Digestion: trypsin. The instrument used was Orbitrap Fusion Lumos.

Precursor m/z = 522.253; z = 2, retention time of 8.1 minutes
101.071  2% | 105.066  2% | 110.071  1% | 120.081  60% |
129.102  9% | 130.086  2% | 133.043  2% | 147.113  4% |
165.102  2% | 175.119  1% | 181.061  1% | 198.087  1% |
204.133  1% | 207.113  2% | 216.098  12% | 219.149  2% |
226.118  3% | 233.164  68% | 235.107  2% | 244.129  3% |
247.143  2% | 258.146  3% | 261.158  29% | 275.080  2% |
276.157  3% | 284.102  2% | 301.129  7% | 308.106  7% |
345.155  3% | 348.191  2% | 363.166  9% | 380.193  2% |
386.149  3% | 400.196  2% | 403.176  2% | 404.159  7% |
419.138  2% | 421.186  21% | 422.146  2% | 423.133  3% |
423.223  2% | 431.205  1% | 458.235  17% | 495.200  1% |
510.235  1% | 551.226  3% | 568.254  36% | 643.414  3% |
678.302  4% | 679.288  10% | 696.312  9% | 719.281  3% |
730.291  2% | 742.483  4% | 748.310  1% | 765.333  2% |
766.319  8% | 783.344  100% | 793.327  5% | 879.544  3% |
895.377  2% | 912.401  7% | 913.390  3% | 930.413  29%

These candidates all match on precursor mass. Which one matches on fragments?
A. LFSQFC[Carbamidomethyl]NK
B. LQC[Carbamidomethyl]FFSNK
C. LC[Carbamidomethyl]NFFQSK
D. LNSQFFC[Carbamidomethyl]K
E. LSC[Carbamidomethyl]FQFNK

A
Series b and y, matched ions: 8 for A, 6 for B, 2 for C, 2 for D and 4 for E.

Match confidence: 0.99
Peak annotations: 101.071 is Q immonium, 120.081 is F immonium, 129.102 is y(1)-H2O, 130.086 is y(1)-NH3, 133.043 is C(cam) immonium, 147.113 is y(1), 198.087 is int(SQ-H2O), 207.113 is int(FS-CO), 216.098 is int(SQ), 233.164 is a(2), 235.107 is int(FS), 244.129 is y(2)-NH3, 261.158 is b(2), 275.080 is int(C[Carbamidomethyl]N), 308.106 is int(FC[Carbamidomethyl]), 345.155 is int(FSQ-H2O), 348.191 is b(3), 363.166 is int(FSQ), 403.176 is y(3)-H2O, 404.159 is y(3)-NH3, 421.186 is y(3), 422.146 is int(FC[Carbamidomethyl]N), 458.235 is b(4)-H2O, 510.235 is int(FSQF), 551.226 is y(4)-NH3, 568.254 is y(4), 679.288 is y(5)-NH3, 696.312 is y(5), 765.333 is b(6)-H2O, 766.319 is b(6)-NH3, 783.344 is b(6), 912.401 is y(7)-H2O, 913.390 is y(7)-NH3, 930.413 is y(7)